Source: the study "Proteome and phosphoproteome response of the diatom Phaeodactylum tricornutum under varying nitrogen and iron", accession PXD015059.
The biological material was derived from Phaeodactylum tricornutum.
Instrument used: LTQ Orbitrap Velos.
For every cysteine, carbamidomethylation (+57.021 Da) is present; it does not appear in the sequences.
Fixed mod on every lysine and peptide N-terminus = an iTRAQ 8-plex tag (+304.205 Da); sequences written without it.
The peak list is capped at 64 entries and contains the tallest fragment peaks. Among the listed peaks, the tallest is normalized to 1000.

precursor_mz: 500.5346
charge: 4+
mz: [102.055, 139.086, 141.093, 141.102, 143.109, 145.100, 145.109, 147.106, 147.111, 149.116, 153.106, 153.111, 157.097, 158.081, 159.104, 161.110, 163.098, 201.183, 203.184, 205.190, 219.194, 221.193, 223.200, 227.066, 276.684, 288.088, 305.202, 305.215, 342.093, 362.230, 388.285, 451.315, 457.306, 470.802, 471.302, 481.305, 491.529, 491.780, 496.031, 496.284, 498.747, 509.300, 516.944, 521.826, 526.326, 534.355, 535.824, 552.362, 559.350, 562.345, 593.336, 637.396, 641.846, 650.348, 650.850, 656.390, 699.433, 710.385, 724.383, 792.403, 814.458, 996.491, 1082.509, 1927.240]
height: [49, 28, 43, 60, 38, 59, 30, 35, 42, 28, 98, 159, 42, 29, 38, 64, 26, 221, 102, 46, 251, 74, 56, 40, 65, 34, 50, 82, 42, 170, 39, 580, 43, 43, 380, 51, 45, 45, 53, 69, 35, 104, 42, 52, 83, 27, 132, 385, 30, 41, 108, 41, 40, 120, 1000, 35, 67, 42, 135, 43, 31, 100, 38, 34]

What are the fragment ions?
{"451.315": "y1 +K", "552.362": "y2 +T", "276.684": "y2(2+)", "699.433": "y3 +F", "814.458": "y4 +D", "362.230": "b1 +G", "509.300": "b2 +F", "471.302": "b3(2+) +K", "535.824": "b4(2+) +E", "593.336": "b5(2+) +D", "650.850": "b6(2+) +D", "724.383": "b7(2+) +F", "534.355": "y2-18", "641.846": "b6-18(2+)", "481.305": "a2", "496.031": "p-18(4+)", "562.345": "internal KE", "792.403": "internal KEDD", "102.055": "imm E", "305.215": "whole tag", "496.284": "p-18(4+) 13C"}

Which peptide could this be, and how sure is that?
GFKEDDFTK (secure, 99%)

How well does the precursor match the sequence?
theoretical_mz=500.5370; error=-4.9 ppm.

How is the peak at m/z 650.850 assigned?
mz=650.850; ion=b6(2+); description=the first 6 residues (GFKEDD), charge 2+

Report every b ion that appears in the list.
b1, b2, b3, b4, b5, b6 and b7.

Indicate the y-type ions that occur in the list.
y1, y2, y3 and y4.